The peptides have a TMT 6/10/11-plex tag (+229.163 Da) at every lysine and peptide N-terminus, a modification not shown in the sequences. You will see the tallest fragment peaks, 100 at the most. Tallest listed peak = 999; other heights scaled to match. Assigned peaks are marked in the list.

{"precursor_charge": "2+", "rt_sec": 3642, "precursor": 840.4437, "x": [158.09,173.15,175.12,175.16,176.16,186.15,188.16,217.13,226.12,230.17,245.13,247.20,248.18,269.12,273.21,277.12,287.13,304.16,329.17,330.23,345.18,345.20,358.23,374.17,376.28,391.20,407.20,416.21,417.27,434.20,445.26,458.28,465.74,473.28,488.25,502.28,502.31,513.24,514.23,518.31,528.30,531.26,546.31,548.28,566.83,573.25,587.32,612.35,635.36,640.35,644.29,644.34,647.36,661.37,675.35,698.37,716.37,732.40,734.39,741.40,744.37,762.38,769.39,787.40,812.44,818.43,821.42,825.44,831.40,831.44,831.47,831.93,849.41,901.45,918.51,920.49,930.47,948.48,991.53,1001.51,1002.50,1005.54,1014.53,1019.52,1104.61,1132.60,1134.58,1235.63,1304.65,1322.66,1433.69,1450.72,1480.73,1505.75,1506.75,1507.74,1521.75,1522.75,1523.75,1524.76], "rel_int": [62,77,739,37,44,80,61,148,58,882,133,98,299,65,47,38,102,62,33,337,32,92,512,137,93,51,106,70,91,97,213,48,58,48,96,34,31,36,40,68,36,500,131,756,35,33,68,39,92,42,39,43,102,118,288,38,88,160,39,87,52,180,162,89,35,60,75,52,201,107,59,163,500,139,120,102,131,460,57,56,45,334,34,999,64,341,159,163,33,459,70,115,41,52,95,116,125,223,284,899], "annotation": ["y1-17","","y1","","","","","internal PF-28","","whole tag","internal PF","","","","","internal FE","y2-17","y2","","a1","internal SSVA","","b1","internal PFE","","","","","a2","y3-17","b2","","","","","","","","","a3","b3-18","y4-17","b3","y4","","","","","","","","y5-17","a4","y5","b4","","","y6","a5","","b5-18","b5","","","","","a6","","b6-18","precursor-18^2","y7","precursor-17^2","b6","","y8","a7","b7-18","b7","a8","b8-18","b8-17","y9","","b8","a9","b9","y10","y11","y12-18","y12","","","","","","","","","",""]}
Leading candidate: QSTESSVAIPFER, 99%
Modified residues: only the fixed ones
Chemical formula: C70[13C]4H119N18[15N]O25
Matched intensity: 69%
Cleavages seen: 11 of 12
Precursor neutral mass: 1678.873 Da

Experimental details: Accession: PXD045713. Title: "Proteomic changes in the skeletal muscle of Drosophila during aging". The sample derives from Drosophila melanogaster. Recorded for this sample: run type: fraction series; strain: w1118; material: thorax (skeletal muscle), male; mixed conditions: age 1 week and 8 weeks; fraction: 7. The enzyme used for digestion was trypsin. The instrument was Orbitrap Fusion, and the fragmentation method was HCD.